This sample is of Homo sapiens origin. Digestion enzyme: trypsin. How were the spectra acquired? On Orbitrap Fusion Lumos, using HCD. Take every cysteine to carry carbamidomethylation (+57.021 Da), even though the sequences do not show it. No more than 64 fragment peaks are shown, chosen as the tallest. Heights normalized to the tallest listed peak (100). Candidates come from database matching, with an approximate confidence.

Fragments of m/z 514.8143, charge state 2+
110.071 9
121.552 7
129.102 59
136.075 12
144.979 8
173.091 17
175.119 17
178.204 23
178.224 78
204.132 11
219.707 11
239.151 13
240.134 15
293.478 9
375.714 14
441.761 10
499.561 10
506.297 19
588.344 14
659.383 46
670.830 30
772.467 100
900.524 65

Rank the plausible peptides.
KAGLNVK[GG]GK - strong

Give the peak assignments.
- 129.102: y1-H2O
- 204.132: y2
- 239.151: b3-H2O
- 240.134: b3-NH3
- 441.761: b8²⁺
- 506.297: precursor-NH3²⁺
- 659.383: y5
- 772.467: y6
- 900.524: y8

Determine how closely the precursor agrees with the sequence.
Calculated m/z 514.8142 implies an error of +0.2 ppm.